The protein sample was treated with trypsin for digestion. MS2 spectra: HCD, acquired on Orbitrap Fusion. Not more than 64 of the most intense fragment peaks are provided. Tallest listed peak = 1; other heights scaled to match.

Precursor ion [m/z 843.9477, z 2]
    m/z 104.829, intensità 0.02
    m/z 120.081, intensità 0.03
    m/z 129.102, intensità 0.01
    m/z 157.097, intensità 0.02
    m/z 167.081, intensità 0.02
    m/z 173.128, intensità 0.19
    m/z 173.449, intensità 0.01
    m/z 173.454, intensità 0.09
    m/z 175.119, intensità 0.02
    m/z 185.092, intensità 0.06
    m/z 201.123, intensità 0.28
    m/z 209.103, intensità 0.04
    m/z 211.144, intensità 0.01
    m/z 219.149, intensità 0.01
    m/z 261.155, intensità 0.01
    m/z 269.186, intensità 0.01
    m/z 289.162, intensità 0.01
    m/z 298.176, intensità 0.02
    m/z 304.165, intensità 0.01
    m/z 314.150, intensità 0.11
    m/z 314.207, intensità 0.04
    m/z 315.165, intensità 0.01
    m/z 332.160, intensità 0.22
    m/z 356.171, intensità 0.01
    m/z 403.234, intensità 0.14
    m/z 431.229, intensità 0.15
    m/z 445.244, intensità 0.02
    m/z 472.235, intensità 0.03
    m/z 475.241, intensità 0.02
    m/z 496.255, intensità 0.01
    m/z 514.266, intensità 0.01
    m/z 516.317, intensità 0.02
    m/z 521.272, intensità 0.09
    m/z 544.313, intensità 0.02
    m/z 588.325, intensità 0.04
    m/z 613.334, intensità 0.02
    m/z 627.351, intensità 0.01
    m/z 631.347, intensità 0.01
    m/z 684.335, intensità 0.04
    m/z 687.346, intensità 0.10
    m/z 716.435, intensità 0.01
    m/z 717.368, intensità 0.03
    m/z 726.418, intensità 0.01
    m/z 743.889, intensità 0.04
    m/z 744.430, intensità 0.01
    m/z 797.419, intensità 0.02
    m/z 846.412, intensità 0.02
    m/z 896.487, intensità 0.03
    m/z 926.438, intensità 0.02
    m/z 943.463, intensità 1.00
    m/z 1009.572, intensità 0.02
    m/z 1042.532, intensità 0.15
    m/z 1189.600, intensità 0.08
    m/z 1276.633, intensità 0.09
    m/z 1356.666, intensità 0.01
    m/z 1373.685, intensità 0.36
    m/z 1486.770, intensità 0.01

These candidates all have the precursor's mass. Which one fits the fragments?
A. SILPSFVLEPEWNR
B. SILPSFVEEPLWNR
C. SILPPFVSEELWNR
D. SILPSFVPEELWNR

D, SILPSFVPEELWNR.

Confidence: 99%
Interpreted peaks: y1 (175.119), y2 (289.162), y3 (475.241), y4 (588.325), y5 (717.368), y6 (846.412), y7 (943.463), y7++ (472.235), y8 (1042.532), y9 (1189.600), y10 (1276.633), y11 (1373.685), y11++ (687.346), y12 (1486.770), y12++ (743.889), b2 (201.123), b3 (314.207), b7 (744.430), y7-NH3 (926.438), y11-NH3 (1356.666), b6-H2O (627.351), b7-H2O (726.418), a2 (173.128), a7 (716.435), int. PS-CO (157.097), int. PS-H2O (167.081), int. PS (185.092), int. LP (211.144), int. LPS (298.176), int. PSF-H2O (314.150), int. PSF (332.160), int. PSFV (431.229), int. LPSF (445.244), Imm-F (120.081)